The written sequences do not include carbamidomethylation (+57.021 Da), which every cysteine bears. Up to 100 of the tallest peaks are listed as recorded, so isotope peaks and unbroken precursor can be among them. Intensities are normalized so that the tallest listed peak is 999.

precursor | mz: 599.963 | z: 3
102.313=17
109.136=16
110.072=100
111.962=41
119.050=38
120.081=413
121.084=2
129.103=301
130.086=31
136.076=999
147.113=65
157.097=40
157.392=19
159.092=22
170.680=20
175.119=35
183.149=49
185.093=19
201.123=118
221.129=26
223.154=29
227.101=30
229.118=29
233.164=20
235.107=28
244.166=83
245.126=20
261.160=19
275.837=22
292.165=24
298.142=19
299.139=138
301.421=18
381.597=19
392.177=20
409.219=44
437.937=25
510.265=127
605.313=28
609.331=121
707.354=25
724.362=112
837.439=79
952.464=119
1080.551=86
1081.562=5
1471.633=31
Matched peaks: 175.119 y1 +R; 409.219 y3 +FS; 510.265 y4 +T; 609.331 y5 +V; 724.362 y6 +D; 837.439 y7 +I; 952.464 y8 +D; 1080.551 y9 +K; 245.126 y2-NH3; 299.139 a2; 201.123 int VT; 229.118 int DL; 235.107 int FS; 292.165 int YK; 392.177 int YDL; 120.081 imm F; 136.076 imm Y; 121.084 imm F+i; 1081.562 y9+i
Call: YYDLYKDIDVTFSR
Posterior probability: 0.99
Other contenders: none
Mods: none | Chemical formula: C84H120N18O26 | Calculated mass: 1796.8621 Da | Intensity explained: 68% | Bonds covered: 8 of 13 | From protein: PilZ domain-containing protein (TPE_2379, S6A1R1) | Precursor neutral mass: 1796.867 Da | Stretches of unproven order: Y1-Y5, F12-S13

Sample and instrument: Digestion protease: trypsin. Data acquired on Q Exactive.